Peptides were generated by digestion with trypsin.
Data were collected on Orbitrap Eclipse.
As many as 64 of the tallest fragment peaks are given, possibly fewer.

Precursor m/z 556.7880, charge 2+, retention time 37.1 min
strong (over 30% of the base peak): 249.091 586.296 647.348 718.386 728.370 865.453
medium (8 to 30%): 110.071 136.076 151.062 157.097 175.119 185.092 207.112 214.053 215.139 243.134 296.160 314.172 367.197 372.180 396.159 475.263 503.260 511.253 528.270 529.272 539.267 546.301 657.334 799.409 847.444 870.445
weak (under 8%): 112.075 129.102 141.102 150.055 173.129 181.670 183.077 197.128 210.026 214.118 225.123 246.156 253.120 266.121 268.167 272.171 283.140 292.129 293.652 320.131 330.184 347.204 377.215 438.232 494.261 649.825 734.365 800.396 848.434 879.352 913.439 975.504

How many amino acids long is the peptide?
The peptide is 12 residues long.

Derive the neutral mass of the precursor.
Using (m/z − 1.00728) × 2, the mass is 1111.561 Da.

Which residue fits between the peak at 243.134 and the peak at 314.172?
The spacing of 71.038 matches alanine (A), whose residue mass is 71.037.

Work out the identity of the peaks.
175.119 is y1 +R, 586.296 is y6, 293.652 is y6++, 657.334 is y7 +A, 728.370 is y8 +A, 799.409 is y9 +A, 870.445 is y10 +A, 243.134 is b2 +EL, 314.172 is b3 +A, 225.123 is b2-H2O, 296.160 is b3-H2O, 367.197 is b4-H2O, 438.232 is b5-H2O, 215.139 is a2, 214.118 is int(AAA)

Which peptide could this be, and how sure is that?
ELAAAAPAGADR [0.99]

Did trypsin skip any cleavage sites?
No, none.

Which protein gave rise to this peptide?
Small ribosomal subunit protein uS3 (rpsC, P9WH37), residues 213 to 224.

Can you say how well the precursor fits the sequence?
The calculated m/z is 556.7884, so the error is -0.7 ppm.